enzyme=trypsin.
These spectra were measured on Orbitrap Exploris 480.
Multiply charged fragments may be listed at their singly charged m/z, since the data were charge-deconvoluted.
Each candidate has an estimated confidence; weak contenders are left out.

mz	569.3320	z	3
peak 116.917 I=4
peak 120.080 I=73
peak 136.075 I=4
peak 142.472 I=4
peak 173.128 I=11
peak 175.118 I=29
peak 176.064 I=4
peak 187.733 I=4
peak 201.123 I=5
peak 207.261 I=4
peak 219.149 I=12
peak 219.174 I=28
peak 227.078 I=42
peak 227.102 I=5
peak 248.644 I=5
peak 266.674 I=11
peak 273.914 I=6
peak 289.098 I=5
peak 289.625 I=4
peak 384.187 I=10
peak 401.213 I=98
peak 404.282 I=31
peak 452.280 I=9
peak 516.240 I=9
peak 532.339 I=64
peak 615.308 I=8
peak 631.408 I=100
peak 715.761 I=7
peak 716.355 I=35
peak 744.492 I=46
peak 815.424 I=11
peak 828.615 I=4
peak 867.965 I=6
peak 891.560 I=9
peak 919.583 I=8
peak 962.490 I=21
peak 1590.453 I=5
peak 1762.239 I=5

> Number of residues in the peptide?
12 residues in total.

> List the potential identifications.
[TMTpro]-VQVLFVTVDPER
Estimated confidence: very high

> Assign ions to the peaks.
631.408 b3
401.213 y3
120.080 immonium F
532.339 b2
744.492 b4
716.355 y6
404.282 b1
175.118 y1
962.490 y8
173.128 internal VT-CO
815.424 y7
384.187 y3-NH3
891.560 b5
516.240 y4
615.308 y5
227.102 internal PE
201.123 internal VT

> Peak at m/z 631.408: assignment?
m/z 631.408 represents b3, namely the first 3 residues (VQV), charge 1+.

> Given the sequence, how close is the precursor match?
Computed m/z 569.3318, giving +0.4 ppm error.